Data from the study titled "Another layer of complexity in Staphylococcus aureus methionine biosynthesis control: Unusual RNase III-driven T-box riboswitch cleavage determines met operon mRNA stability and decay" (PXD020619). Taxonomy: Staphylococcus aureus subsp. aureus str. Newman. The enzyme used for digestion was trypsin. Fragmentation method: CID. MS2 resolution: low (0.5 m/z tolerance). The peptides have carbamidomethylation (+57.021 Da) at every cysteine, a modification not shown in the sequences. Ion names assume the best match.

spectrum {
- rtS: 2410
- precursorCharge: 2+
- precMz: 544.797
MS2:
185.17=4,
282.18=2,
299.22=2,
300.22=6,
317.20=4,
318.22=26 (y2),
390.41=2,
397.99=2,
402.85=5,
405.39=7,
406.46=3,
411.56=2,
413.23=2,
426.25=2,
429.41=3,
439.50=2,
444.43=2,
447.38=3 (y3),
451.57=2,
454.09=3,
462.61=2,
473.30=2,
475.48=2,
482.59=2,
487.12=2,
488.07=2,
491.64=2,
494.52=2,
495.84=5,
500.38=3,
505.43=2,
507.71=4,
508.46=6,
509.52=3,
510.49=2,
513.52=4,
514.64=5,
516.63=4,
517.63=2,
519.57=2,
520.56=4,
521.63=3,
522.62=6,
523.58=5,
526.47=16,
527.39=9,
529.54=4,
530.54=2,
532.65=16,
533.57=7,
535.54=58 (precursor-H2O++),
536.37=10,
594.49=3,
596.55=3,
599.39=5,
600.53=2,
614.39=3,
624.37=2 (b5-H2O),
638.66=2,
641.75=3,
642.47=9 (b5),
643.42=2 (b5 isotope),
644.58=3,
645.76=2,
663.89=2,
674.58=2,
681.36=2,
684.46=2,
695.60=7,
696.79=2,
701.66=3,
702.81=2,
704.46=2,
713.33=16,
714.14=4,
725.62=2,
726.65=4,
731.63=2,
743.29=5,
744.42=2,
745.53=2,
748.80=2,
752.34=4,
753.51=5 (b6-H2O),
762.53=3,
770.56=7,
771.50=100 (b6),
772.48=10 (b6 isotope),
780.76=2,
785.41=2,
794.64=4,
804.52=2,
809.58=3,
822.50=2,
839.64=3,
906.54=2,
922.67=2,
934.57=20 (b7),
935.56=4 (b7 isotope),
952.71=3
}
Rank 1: R(+10.01)FTNLEYK(+8.01) (confidence 0.95)
Molecular formula: C37[13C]12H75N7[15N]6O14 | Monoisotopic mass: 1087.5781 Da | Neutral mass: 1087.579 Da | Order taken from the database: R1-L5